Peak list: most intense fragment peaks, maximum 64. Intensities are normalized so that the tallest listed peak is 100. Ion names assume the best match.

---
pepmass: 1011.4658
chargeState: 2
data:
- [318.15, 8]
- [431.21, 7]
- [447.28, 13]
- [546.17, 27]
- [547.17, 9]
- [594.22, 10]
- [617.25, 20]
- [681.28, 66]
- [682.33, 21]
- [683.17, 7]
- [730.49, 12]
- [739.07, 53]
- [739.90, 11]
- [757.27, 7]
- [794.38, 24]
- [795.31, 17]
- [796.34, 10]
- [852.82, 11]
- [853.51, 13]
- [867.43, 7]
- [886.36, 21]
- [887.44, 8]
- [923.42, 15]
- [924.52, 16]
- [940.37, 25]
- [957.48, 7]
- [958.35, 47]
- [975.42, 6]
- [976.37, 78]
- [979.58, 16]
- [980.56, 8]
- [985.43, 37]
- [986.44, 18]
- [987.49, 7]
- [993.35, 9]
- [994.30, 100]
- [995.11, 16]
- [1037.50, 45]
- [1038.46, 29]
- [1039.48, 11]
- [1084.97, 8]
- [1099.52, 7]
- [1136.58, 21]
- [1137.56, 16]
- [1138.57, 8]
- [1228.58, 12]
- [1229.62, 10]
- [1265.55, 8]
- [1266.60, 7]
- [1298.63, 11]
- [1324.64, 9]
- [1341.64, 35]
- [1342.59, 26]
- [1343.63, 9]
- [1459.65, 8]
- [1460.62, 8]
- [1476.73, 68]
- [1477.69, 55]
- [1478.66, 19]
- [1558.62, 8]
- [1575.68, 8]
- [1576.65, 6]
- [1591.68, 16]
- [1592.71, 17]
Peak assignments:
- 318.15: b2
- 431.21: b3
- 447.28: y4
- 546.17: b4
- 547.17: b4 iso1
- 594.22: y5
- 681.28: y6
- 682.33: y6 iso1
- 739.07: y13^2
- 757.27: b6
- 794.38: y7
- 852.82: y15^2
- 886.36: b7
- 887.44: b7 iso1
- 923.42: y8
- 957.48: a8
- 985.43: b8
- 986.44: b8 iso1
- 1037.50: y9
- 1038.46: y9 iso1
- 1099.52: b9
- 1136.58: y10
- 1137.56: y10 iso1
- 1228.58: b10
- 1229.62: b10 iso1
- 1265.55: y11
- 1266.60: y11 iso1
- 1324.64: b11-17
- 1341.64: b11
- 1342.59: b11 iso1
- 1459.65: y13-17
- 1460.62: y13-17 iso1
- 1476.73: y13
- 1477.69: y13 iso1
- 1558.62: b13-17
- 1575.68: b13
- 1576.65: b13 iso1
- 1591.68: y14
- 1592.71: y14 iso1
Proposed peptide: VW(diox)LDPNEVNEISM(ox)ANSR
How sure: high, 90%
Competing matches: none found
Chemical formula: C84H132N24O32S | Calculated monoisotopic mass: 2020.9160 Da | Error: +0.5 ppm | Share of listed intensity explained: 61% | Bonds covered: 11 of 16 | Measured neutral mass: 2020.917 Da | Residues the ladder does not order: V1-W2, P5-N6, A14-R17

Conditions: Taxon: Chlamydomonas reinhardtii. Experimental condition: run type: fraction series; strain: UTEX 2337 (cell wall-less); material: whole cells; extract: nuclear extract (CelLytic PN kit); method: size exclusion fractionation (BioSep-SEC-s4000), Orbitrap Fusion; fraction: 14. Proteolysis was carried out with trypsin. Fragment m/z values are accurate only to about 0.5.